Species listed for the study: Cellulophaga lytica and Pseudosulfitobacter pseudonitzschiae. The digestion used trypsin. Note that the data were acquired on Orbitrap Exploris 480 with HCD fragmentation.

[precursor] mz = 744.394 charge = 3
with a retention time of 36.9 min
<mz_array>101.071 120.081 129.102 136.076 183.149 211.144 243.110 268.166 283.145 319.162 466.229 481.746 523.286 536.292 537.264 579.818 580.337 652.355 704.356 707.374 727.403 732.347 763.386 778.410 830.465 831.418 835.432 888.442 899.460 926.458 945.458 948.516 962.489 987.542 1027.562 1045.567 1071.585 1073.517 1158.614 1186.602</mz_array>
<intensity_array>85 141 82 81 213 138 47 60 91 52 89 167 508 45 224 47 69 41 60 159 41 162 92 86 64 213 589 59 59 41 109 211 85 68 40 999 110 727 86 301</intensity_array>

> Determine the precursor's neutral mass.
A neutral mass of 2230.160 Da follows from (m/z − 1.00728) × 3.

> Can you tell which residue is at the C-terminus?
K, lysine.

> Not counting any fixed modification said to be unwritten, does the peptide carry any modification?
None to report.

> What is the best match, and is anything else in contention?
FYGGHGIVGGQIPLGAGLAFGDK [0.99]

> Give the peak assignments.
* 101.07 = immonium Q
* 120.08 = immonium F
* 129.10 = y1-H2O
* 136.08 = immonium Y
* 183.15 = internal IP-CO
* 211.14 = internal IP
* 243.11 = internal GGQ
* 268.17 = internal PLG
* 283.15 = a2
* 319.16 = y3
* 466.23 = y4
* 523.29 = y11 2+
* 537.26 = y5
* 704.36 = a7
* 707.37 = y7
* 732.35 = b7
* 778.41 = y8
* 831.42 = b8
* 835.43 = y9
* 888.44 = b9
* 945.46 = b10
* 948.52 = y10
* 1027.56 = y11-H2O
* 1045.57 = y11
* 1073.52 = b11
* 1158.61 = a12
* 1186.60 = b12